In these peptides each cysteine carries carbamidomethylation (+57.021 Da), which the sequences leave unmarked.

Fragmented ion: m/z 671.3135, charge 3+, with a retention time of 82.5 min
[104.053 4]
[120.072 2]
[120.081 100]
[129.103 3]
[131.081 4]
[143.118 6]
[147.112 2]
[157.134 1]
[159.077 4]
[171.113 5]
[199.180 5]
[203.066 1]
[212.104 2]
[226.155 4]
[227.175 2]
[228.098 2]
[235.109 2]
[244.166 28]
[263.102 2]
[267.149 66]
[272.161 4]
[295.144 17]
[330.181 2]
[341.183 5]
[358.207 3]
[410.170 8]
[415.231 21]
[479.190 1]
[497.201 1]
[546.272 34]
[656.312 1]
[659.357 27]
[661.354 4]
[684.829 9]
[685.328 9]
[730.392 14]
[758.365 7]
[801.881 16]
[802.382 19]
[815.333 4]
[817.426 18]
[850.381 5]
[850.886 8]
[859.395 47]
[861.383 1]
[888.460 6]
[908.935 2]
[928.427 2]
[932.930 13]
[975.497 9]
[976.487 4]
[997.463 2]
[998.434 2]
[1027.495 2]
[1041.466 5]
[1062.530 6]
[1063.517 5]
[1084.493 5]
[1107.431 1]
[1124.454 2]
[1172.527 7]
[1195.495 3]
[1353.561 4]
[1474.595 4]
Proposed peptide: no peptide assigned
Precursor neutral mass: 2010.919 Da

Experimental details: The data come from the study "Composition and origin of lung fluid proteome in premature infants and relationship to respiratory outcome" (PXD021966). Species: Homo sapiens. Recorded for this sample: material: tracheal aspirate; clinical group: intubated premature infant with lung injury. Proteins were subjected to digestion with trypsin. The fragmentation method was HCD, and the measurements were made on Q Exactive.